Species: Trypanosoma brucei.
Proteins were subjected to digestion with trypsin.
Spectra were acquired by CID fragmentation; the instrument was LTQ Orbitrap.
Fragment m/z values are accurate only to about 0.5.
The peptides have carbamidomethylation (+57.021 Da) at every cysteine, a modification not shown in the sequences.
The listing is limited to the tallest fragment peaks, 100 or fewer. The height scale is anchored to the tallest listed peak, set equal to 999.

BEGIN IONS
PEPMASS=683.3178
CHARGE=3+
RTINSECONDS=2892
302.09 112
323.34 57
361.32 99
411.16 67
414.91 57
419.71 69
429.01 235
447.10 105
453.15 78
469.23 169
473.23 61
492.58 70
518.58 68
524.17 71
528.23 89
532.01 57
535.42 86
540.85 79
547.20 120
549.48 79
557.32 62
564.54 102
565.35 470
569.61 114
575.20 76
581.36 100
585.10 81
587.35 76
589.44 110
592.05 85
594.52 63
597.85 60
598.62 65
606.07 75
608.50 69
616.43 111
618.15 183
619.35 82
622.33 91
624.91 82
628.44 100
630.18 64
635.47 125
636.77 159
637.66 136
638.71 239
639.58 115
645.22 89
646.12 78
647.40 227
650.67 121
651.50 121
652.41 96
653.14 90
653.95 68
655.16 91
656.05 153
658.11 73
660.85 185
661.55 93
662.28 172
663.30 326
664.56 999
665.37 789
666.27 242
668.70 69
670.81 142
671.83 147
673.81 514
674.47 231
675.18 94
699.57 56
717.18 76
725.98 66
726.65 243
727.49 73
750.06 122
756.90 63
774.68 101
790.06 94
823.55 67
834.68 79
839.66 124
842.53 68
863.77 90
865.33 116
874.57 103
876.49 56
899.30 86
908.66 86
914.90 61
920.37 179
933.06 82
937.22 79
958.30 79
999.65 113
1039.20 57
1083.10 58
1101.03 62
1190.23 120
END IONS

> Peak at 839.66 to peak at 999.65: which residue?
A gap of 159.99 fits cysteine (C) with carbamidomethylation, residue mass 160.03.

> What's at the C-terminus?
Arginine (R).

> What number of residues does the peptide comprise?
The peptide has 17 residues.

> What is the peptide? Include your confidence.
MAVTFIGNNTCIQEM(+15.99)FR
Confidence in the match: secure

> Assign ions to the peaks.
664.56: y10++, 663.30: b6+, 469.23: y3+, 839.66: y6+, 750.06: y12++, 999.65: y7+, 302.09: b3+, 581.36: y4-NH3+, 653.14: b12-H2O++, 834.68: b8+, 823.55: y13++, 725.98: b13++

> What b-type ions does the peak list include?
b3, b6, b8 and b13.

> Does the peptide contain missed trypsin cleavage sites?
No missed sites.

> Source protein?
Tubulin beta chain (TB927.1.2330, Q4GYY6), residues 363 to 379.